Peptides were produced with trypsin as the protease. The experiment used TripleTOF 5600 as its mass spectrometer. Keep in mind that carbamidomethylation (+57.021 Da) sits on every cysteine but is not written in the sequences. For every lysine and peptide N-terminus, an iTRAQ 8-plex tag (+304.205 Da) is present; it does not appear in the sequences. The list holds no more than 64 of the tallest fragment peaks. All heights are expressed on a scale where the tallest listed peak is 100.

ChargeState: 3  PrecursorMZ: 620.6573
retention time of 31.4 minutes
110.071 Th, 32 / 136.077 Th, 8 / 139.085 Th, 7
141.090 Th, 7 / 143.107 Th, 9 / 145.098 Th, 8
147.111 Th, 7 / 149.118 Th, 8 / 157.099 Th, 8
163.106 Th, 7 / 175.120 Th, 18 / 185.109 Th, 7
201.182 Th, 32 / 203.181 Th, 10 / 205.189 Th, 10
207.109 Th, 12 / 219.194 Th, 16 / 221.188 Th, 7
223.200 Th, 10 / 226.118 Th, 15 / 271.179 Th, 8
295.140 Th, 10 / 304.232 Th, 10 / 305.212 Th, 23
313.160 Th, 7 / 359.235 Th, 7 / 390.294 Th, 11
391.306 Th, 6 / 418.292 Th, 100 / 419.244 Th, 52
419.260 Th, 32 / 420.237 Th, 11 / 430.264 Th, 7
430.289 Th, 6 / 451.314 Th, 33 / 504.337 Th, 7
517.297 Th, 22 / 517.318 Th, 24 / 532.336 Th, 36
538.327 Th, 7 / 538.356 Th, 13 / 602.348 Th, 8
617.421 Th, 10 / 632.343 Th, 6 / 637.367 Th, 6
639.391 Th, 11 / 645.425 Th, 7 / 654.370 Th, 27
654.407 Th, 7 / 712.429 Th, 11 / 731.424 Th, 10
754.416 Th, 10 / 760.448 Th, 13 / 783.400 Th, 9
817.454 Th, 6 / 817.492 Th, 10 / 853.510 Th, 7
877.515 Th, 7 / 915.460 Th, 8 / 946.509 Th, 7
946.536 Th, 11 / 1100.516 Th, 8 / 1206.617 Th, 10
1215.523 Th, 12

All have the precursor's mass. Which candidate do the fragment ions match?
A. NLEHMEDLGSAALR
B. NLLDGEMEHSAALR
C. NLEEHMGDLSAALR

NLLDGEMEHSAALR, candidate B.

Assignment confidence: 0.99
Marked peaks: 175.12 (y1), 359.24 (y3), 517.32 (y5), 654.37 (y6), 783.40 (y7), 1100.52 (y10), 1215.52 (y11), 419.26 (b1), 532.34 (b2), 645.43 (b3), 760.45 (b4), 946.51 (b6), 1206.62 (b8), 271.18 (y2-NH3), 504.34 (a2), 617.42 (a3), 110.07 (Imm-H), 305.21 (tag ion)